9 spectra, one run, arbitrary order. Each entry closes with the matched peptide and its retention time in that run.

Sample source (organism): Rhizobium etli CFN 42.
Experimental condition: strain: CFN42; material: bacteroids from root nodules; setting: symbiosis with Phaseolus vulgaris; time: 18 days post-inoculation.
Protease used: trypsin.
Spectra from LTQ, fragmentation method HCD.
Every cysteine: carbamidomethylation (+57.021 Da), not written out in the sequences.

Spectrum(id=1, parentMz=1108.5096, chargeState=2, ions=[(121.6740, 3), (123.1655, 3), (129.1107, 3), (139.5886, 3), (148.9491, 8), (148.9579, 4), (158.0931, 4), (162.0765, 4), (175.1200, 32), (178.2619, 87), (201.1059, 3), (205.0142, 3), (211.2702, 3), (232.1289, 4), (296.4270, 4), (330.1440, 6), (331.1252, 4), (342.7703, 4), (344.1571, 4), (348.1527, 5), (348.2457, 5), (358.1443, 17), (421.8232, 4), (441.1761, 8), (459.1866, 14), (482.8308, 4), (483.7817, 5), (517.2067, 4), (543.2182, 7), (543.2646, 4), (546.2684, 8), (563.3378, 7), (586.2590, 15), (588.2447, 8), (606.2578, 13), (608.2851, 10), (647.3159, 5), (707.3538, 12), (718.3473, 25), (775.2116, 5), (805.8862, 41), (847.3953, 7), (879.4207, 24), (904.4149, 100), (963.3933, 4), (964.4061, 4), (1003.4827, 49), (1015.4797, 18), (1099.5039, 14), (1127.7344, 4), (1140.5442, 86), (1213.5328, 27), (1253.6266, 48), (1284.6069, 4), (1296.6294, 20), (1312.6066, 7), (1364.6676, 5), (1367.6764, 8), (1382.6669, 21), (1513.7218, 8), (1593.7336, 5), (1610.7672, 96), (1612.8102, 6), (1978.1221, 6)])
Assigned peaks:
| m/z | ion |
|---|---|
| 175.12 | y1+ |
| 546.27 | y5+ |
| 647.32 | y6+ |
| 718.35 | y7+ |
| 847.40 | y8+ |
| 904.41 | y9+ |
| 1003.48 | y10+ |
| 1140.54 | y11+ |
| 1253.63 | y12+ |
| 1382.67 | y13+ |
| 1513.72 | y14+ |
| 1610.77 | y15+ |
| 805.89 | y15++ |
| 879.42 | y16++ |
| 1015.48 | y19++ |
| 331.13 | b4+ |
| 459.19 | b5+ |
| 606.26 | b6+ |
| 963.39 | b9+ |
| 1213.53 | b11+ |
| 1312.61 | b12+ |
| 158.09 | y1-NH3+ |
| 344.16 | y3-NH3+ |
| 1364.67 | y13-H2O+ |
| 1593.73 | y15-NH3+ |
| 441.18 | b5-H2O+ |
| 588.24 | b6-H2O+ |
| 1284.61 | a12+ |
| 1099.50 | p-H2O++ |
| 358.14 | internal PME |
| 608.29 | internal PMELH |
| 707.35 | internal PMELHV |
Suggested sequence: ADGSQFPMELHVGEATANGER [0.99]
Elution time: 108.4 minutes

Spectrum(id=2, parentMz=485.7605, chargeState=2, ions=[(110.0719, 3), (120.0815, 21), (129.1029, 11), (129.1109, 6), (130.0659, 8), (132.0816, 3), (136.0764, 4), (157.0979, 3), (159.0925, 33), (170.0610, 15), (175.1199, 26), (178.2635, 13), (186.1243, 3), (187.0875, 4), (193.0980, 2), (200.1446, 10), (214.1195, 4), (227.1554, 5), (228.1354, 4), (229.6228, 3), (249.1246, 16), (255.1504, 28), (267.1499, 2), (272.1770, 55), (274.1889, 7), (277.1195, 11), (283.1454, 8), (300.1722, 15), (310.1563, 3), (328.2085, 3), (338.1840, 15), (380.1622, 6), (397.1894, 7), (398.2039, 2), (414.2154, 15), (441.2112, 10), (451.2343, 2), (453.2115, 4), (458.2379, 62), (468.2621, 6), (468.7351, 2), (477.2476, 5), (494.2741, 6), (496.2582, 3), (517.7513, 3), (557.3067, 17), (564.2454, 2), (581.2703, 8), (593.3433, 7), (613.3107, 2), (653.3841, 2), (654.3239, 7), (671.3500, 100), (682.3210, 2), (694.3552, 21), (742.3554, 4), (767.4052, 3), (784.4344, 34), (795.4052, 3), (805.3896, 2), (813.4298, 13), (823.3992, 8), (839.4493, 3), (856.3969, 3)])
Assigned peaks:
| m/z | ion |
|---|---|
| 175.12 | y1+ |
| 458.24 | y4+ |
| 229.62 | y4++ |
| 557.31 | y5+ |
| 671.35 | y6+ |
| 784.43 | y7+ |
| 300.17 | b2+ |
| 414.22 | b3+ |
| 441.21 | y4-NH3+ |
| 654.32 | y6-NH3+ |
| 767.41 | y7-NH3+ |
| 397.19 | b3-NH3+ |
| 496.26 | b4-NH3+ |
| 272.18 | a2+ |
| 477.25 | p-NH3++ |
| 186.12 | internal NV-CO |
| 214.12 | internal NV |
| 228.14 | internal LN |
| 159.09 | Imm-W |
Suggested sequence: WLNVPADR [0.99]
Elution time: 84.4 minutes

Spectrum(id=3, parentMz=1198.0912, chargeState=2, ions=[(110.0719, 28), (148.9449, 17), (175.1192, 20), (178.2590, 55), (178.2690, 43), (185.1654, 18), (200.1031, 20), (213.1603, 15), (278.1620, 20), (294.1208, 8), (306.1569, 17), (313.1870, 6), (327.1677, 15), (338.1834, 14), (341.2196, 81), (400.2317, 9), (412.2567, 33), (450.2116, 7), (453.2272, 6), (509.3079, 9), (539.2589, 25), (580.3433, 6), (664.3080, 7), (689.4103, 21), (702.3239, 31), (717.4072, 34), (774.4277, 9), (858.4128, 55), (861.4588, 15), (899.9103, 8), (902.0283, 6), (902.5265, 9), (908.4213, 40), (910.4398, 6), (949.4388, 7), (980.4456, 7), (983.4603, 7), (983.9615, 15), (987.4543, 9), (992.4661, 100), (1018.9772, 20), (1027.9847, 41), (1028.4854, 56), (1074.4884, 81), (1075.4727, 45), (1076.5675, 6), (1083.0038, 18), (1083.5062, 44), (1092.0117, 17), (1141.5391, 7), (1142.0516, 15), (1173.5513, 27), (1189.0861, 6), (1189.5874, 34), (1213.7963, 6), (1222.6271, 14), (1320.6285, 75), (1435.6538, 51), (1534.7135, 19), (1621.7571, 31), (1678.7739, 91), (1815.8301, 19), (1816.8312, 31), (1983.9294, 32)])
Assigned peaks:
| m/z | ion |
|---|---|
| 175.12 | y1+ |
| 338.18 | y2+ |
| 539.26 | y4+ |
| 702.32 | y5+ |
| 858.41 | y7+ |
| 987.45 | y8+ |
| 1074.49 | y9+ |
| 1173.55 | y10+ |
| 1320.63 | y11+ |
| 1435.65 | y12+ |
| 1534.71 | y13+ |
| 1621.76 | y14+ |
| 1678.77 | y15+ |
| 1815.83 | y16+ |
| 908.42 | y16++ |
| 1983.93 | y18+ |
| 992.47 | y18++ |
| 1027.98 | y19++ |
| 1092.01 | y20++ |
| 1141.54 | y21++ |
| 213.16 | b2+ |
| 341.22 | b3+ |
| 412.26 | b4+ |
| 509.31 | b5+ |
| 580.34 | b6+ |
| 717.41 | b7+ |
| 774.43 | b8+ |
| 861.46 | b9+ |
| 1222.63 | b12+ |
| 899.91 | y16-NH3++ |
| 983.46 | y18-H2O++ |
| 983.96 | y18-NH3++ |
| 1018.98 | y19-H2O++ |
| 1083.00 | y20-H2O++ |
| 1083.51 | y20-NH3++ |
| 185.17 | a2+ |
| 689.41 | a7+ |
| 1189.09 | p-H2O++ |
| 1189.59 | p-NH3++ |
| 200.10 | internal QA |
| 306.16 | internal PAH |
| 450.21 | internal PAHGS |
| 110.07 | Imm-H |
| 1028.49 | y19++ 13C |
| 1816.83 | y16+ 13C |
Suggested sequence: LVQAPAHGSVDFVSEGVYSNYR [0.99]
Elution time: 115.1 minutes

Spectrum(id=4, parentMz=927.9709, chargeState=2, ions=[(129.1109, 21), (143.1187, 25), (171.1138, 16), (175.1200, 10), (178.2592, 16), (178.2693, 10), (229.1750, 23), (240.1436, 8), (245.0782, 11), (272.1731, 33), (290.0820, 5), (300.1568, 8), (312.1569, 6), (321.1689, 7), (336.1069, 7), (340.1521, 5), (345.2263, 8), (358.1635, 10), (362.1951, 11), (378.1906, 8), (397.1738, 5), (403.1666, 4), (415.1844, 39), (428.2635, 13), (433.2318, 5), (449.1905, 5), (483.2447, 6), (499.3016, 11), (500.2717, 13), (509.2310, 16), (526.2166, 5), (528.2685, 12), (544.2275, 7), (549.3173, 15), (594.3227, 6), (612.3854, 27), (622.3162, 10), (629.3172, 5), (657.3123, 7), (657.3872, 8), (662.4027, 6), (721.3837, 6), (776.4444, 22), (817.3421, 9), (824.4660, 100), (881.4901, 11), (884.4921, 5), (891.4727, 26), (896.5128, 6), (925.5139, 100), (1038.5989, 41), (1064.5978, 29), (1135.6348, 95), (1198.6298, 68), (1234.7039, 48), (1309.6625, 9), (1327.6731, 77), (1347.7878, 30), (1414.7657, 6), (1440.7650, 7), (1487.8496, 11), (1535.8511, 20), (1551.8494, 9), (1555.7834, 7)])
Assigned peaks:
| m/z | ion |
|---|---|
| 175.12 | y1+ |
| 272.17 | y2+ |
| 428.26 | y4+ |
| 499.30 | y5+ |
| 612.39 | y6+ |
| 824.47 | y8+ |
| 925.51 | y9+ |
| 1038.60 | y10+ |
| 1198.63 | y11+ |
| 1327.67 | y12+ |
| 1440.77 | y13+ |
| 1555.78 | y14+ |
| 171.11 | b2+ |
| 300.16 | b3+ |
| 415.18 | b4+ |
| 528.27 | b5+ |
| 657.31 | b6+ |
| 817.34 | b7+ |
| 1309.66 | y12-H2O+ |
| 397.17 | b4-H2O+ |
| 143.12 | a2+ |
| 500.27 | a5+ |
| 629.32 | a6+ |
| 245.08 | internal ED |
| 290.08 | internal EC |
| 340.15 | internal IED-H2O |
| 358.16 | internal IED |
| 403.17 | internal IEC |
Suggested sequence: GIEDIECITPDLAGVPR [0.99]
Elution time: 159.6 minutes

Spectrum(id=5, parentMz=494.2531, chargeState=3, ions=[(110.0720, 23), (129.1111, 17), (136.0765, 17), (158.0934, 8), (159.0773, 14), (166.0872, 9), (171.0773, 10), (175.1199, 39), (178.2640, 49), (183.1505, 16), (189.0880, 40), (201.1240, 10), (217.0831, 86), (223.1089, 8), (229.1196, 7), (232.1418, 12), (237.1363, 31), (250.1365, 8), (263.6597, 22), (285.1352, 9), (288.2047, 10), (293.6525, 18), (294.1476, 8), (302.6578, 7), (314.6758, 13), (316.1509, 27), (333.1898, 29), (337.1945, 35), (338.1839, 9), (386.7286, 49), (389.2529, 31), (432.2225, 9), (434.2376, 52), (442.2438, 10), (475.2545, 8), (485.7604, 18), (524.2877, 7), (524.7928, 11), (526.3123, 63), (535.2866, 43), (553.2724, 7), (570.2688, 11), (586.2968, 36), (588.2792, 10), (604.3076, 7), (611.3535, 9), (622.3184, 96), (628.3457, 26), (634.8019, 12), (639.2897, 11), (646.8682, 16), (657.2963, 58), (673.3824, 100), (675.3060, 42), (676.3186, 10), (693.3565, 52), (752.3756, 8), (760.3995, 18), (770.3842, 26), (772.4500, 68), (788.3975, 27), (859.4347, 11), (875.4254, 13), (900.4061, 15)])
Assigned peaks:
| m/z | ion |
|---|---|
| 175.12 | y1+ |
| 232.14 | y2+ |
| 333.19 | y3+ |
| 434.24 | y4+ |
| 535.29 | y5+ |
| 622.32 | y6+ |
| 693.36 | y7+ |
| 237.14 | b2+ |
| 338.18 | b3+ |
| 588.28 | b5+ |
| 788.40 | b7+ |
| 859.43 | b8+ |
| 158.09 | y1-NH3+ |
| 604.31 | y6-H2O+ |
| 302.66 | y6-H2O++ |
| 570.27 | b5-H2O+ |
| 657.30 | b6-H2O+ |
| 770.38 | b7-H2O+ |
| 760.40 | a7+ |
| 110.07 | Imm-H |
| 136.08 | Imm-Y |
Suggested sequence: VHTSYSLASTTTGR [0.99]
Elution time: 48.1 minutes

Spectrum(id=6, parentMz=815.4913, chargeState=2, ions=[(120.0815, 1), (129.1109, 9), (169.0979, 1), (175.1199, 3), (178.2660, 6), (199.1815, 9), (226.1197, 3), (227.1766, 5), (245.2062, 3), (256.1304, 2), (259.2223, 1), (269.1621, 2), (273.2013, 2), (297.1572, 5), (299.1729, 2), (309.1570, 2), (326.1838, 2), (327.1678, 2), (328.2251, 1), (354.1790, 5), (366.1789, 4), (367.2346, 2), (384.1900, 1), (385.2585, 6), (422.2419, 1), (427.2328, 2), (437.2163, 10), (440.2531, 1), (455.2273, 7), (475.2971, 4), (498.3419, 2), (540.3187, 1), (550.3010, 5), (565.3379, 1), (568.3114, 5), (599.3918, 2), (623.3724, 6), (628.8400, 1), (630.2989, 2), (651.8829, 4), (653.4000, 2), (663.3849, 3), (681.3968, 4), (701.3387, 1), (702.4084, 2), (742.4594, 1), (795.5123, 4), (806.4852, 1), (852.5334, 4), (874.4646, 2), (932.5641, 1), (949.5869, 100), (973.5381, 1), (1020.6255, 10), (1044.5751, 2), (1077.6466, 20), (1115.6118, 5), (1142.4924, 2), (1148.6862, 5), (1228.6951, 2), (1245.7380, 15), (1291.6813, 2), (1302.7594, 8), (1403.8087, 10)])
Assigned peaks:
| m/z | ion |
|---|---|
| 175.12 | y1+ |
| 385.26 | y3+ |
| 498.34 | y4+ |
| 599.39 | y5+ |
| 795.51 | y7+ |
| 852.53 | y8+ |
| 949.59 | y9+ |
| 475.30 | y9++ |
| 1020.63 | y10+ |
| 1077.65 | y11+ |
| 1148.69 | y12+ |
| 623.37 | y13++ |
| 1302.76 | y14+ |
| 651.88 | y14++ |
| 1403.81 | y15+ |
| 702.41 | y15++ |
| 227.18 | b2+ |
| 328.23 | b3+ |
| 681.40 | b8+ |
| 1245.74 | b14+ |
| 932.56 | y9-NH3+ |
| 367.23 | b4-H2O+ |
| 663.38 | b8-H2O+ |
| 199.18 | a2+ |
| 653.40 | a8+ |
| 806.49 | p-H2O++ |
| 169.10 | internal PA |
| 226.12 | internal GPA |
| 256.13 | internal TGP |
| 297.16 | internal PAGA |
| 327.17 | internal TGPA |
| 565.34 | internal PGPVTL |
Suggested sequence: LITGPAGAPGPVTLPIR [0.99]
Elution time: 141.8 minutes

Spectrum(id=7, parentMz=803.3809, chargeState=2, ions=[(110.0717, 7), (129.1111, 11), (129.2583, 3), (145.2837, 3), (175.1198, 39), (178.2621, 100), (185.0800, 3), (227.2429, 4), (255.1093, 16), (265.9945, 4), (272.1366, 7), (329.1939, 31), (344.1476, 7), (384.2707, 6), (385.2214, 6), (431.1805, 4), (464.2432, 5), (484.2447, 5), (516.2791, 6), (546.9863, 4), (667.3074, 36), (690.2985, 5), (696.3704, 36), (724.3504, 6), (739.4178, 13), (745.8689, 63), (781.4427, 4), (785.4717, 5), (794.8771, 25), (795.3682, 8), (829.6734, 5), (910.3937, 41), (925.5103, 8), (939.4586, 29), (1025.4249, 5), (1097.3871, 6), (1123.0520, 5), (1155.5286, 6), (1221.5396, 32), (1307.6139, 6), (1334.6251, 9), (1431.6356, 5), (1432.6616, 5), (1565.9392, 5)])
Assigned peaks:
| m/z | ion |
|---|---|
| 175.12 | y1+ |
| 667.31 | y5+ |
| 910.39 | y7+ |
| 1025.42 | y8+ |
| 1221.54 | y10+ |
| 1334.63 | y11+ |
| 745.87 | y12++ |
| 272.14 | b2+ |
| 385.22 | b3+ |
| 696.37 | b6+ |
| 939.46 | b8+ |
| 1155.53 | b10+ |
| 1431.64 | b12+ |
| 255.11 | b2-NH3+ |
Suggested sequence: DRIPVDQDSEFER [0.99]
Elution time: 74.4 minutes

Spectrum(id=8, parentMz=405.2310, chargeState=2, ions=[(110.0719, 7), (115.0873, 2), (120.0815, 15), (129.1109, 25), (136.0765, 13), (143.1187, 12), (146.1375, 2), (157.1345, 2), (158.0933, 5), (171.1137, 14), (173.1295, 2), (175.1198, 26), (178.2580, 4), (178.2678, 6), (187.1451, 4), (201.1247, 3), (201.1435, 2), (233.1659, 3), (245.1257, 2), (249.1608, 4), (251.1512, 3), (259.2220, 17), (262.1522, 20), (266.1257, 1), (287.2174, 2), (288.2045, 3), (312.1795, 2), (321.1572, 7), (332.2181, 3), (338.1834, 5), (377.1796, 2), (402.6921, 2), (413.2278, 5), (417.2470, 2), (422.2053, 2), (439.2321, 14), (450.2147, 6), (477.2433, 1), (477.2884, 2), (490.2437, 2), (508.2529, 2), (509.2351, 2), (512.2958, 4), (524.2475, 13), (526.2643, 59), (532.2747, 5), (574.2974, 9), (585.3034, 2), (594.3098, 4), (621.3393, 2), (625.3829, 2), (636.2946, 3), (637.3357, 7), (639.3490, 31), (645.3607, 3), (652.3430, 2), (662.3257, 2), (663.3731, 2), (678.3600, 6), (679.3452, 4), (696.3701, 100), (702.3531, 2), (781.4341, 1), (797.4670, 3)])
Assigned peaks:
| m/z | ion |
|---|---|
| 175.12 | y1+ |
| 338.18 | y2+ |
| 439.23 | y3+ |
| 526.26 | y4+ |
| 639.35 | y5+ |
| 696.37 | y6+ |
| 171.11 | b2+ |
| 158.09 | y1-NH3+ |
| 321.16 | y2-NH3+ |
| 422.21 | y3-NH3+ |
| 508.25 | y4-H2O+ |
| 509.24 | y4-NH3+ |
| 621.34 | y5-H2O+ |
| 678.36 | y6-H2O+ |
| 679.35 | y6-NH3+ |
| 143.12 | a2+ |
| 173.13 | internal LS-CO |
| 201.12 | internal LS |
| 136.08 | Imm-Y |
Suggested sequence: LGLSTYR [0.99]
Elution time: 61.3 minutes

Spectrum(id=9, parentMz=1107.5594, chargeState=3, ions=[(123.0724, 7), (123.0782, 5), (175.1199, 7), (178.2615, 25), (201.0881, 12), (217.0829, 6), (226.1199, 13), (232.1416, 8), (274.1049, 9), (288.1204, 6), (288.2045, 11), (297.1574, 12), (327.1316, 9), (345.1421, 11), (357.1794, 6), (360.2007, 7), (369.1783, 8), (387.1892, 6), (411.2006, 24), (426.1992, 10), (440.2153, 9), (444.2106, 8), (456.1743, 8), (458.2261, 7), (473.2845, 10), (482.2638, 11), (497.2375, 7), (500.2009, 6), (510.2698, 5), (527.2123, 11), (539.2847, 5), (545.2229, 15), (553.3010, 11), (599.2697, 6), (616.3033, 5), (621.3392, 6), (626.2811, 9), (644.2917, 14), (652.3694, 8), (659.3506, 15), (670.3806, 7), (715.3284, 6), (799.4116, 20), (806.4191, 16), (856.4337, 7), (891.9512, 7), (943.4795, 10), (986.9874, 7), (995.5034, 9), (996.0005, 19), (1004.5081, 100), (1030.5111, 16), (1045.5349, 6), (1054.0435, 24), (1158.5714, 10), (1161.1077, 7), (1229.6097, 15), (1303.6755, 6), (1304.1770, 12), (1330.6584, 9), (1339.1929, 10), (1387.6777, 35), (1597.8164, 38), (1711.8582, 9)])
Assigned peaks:
| m/z | ion |
|---|---|
| 175.12 | y1+ |
| 232.14 | y2+ |
| 360.20 | y3+ |
| 473.28 | y4+ |
| 659.35 | y6+ |
| 806.42 | y7+ |
| 943.48 | y8+ |
| 1030.51 | y9+ |
| 1158.57 | y10+ |
| 1229.61 | y11+ |
| 1330.66 | y12+ |
| 1387.68 | y13+ |
| 1597.82 | y15+ |
| 799.41 | y15++ |
| 1711.86 | y16+ |
| 856.43 | y16++ |
| 891.95 | y17++ |
| 1004.51 | y19++ |
| 1054.04 | y20++ |
| 1161.11 | y22++ |
| 1303.68 | y25++ |
| 1339.19 | y26++ |
| 201.09 | b2+ |
| 288.12 | b3+ |
| 545.22 | b6+ |
| 644.29 | b7+ |
| 715.33 | b8+ |
| 995.50 | y19-H2O++ |
| 996.00 | y19-NH3++ |
| 1045.53 | y20-NH3++ |
| 456.17 | b5-H2O+ |
| 527.21 | b6-H2O+ |
| 626.28 | b7-H2O+ |
| 217.08 | internal ES |
| 226.12 | internal PQ |
| 274.10 | internal SEG |
| 297.16 | internal PQA |
| 345.14 | internal SEGA |
| 357.18 | internal EGAV |
| 387.19 | internal GDIT |
| 411.20 | internal PQAN |
| 621.34 | internal PQANPI |
| 1304.18 | y25++ 13C |
Suggested sequence: AESEGAVAGDITIVPQANPIGTAQSHFGELQGR [0.98]
Elution time: 149.6 minutes